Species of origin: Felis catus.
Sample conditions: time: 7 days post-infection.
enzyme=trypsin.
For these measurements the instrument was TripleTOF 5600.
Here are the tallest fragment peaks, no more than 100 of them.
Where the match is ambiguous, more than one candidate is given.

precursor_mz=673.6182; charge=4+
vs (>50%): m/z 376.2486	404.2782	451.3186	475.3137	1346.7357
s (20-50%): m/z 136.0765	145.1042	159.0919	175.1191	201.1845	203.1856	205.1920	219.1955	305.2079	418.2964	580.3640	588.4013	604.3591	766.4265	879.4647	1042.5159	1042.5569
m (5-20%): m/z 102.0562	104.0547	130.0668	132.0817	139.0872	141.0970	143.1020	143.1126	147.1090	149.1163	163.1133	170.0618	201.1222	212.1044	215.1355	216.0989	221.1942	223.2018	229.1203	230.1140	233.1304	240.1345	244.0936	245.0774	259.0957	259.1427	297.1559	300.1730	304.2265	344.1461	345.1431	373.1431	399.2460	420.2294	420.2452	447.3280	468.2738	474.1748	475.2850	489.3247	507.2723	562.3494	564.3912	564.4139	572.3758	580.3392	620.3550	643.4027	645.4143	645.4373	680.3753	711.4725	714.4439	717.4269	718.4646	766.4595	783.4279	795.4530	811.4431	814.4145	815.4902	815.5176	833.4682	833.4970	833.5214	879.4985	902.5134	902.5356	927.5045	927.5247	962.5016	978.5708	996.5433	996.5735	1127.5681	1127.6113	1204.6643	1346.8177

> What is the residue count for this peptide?
18 residues.

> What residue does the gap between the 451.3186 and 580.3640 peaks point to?
The observed gap, 129.0454, agrees with the residue mass of glutamate (E), 129.0426.

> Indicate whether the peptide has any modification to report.
Yes. Present: an iTRAQ 8-plex tag on the N-terminus and an iTRAQ 8-plex tag on K18.

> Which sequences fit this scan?
(+304.21)-AVIGSTYMLTQDEVLWEK(+304.21)
Confidence in the match: 0.99
Not ruled out: n/a

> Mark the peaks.
E immonium 102.06; M immonium 104.05; Y immonium 136.08; W immonium 159.09; DEV internal 344.15; b1+ 376.25; a2+ 447.33; y1+ 451.32; b2+ 475.31; y2-H2O+ 562.35; y2+ 580.36; b3+ 588.40; b4+ 645.41; b5-H2O+ 714.44; y3+ 766.43; b6-H2O+ 815.49; b6+ 833.50; b7-H2O+ 978.57; b7+ 996.57; b8+ 1127.61; y7-H2O+ 1204.66

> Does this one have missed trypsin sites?
Zero missed sites.